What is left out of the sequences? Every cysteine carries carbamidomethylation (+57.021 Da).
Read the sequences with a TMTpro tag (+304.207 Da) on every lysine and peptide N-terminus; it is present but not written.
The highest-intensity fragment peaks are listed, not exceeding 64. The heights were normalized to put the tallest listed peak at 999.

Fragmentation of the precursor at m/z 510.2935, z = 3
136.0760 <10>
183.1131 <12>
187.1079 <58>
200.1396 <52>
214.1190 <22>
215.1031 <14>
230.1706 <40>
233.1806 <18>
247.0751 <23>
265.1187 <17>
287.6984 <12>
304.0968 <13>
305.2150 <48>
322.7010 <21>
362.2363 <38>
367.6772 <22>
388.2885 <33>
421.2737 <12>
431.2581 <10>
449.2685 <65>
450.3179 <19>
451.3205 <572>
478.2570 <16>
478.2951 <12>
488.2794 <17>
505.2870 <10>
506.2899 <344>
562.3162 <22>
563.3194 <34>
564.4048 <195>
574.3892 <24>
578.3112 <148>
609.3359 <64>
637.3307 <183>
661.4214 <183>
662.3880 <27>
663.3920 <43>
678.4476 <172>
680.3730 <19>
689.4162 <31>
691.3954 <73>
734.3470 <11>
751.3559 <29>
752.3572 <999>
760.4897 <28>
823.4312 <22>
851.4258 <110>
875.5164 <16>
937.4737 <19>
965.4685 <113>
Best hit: GSGMDVNLK
Confidence: 0.99
PTMs: only the fixed ones | Chemical formula: C53[13C]14H115N13[15N]4O20S | Precursor error: +0.7 ppm | Share of listed intensity explained: 82% | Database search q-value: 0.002 | Protein: AHNAK nucleoprotein (Ahnak, E9Q616) | Residues: 5215-5223 | Species: Mus musculus | Precursor neutral mass: 1527.859 Da | Order not fixed by the main ion series: none
Ions assigned:
451.3205	y1
564.4048	y2
678.4476	y3
362.2363	b1
449.2685	b2
506.2899	b3
637.3307	b4
752.3572	b5
851.4258	b6
965.4685	b7
661.4214	y3-NH3
760.4897	y4-NH3
875.5164	y5-NH3
431.2581	b2-H2O
488.2794	b3-H2O
734.3470	b5-H2O
421.2737	a2
478.2951	a3
609.3359	a4
823.4312	a6
937.4737	a7
187.1079	DV-CO internal
214.1190	VN internal
215.1031	DV internal
247.0751	MD internal
304.0968	GMD internal
305.2150	tag ion

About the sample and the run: Sample from Mus musculus. Sample conditions: multiplex: pooled TMTpro-16plex channels of mixed experimental conditions. Protease used: trypsin. Fragmentation: HCD; instrument: Orbitrap Eclipse.